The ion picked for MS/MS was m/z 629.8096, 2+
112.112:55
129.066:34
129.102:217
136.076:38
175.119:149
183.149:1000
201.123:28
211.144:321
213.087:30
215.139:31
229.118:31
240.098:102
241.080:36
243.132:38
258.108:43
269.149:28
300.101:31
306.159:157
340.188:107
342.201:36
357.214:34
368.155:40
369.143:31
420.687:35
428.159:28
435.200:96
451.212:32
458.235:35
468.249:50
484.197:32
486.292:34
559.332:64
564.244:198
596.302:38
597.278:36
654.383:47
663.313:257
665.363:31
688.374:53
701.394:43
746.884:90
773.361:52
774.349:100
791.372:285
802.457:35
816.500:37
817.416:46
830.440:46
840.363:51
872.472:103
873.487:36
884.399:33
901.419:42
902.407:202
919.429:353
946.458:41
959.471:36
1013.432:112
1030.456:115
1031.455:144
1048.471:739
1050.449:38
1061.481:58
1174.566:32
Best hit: (+26.02)-ALEQQVEEMR
Assignment confidence: 80%
Other contenders: nothing close
Precursor neutral mass: 1257.605 Da
Fragment annotation:
| m/z | ion |
|---|---|
| 175.119 | y1 |
| 183.149 | a2 |
| 201.123 | int(VE-CO) |
| 211.144 | b2 |
| 215.139 | int(LE-CO) |
| 229.118 | int(VE) |
| 240.098 | int(EQ-H2O) |
| 243.132 | int(LE) |
| 258.108 | int(EQ) |
| 306.159 | y2 |
| 340.188 | b3 |
| 435.200 | y3 |
| 468.249 | b4 |
| 564.244 | y4 |
| 596.302 | b5 |
| 663.313 | y5 |
| 773.361 | y6-H2O |
| 774.349 | y6-NH3 |
| 791.372 | y6 |
| 901.419 | y7-H2O |
| 902.407 | y7-NH3 |
| 919.429 | y7 |
| 1030.456 | y8-H2O |
| 1031.455 | y8-NH3 |
| 1048.471 | y8 |

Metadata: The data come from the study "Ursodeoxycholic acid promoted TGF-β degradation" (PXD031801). The specimen is from Mus musculus. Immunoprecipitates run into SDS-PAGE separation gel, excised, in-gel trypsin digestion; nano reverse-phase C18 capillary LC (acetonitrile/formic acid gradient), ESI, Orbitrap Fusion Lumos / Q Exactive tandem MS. The protein sample was treated with trypsin for digestion. These are HCD spectra acquired on Orbitrap Fusion Lumos.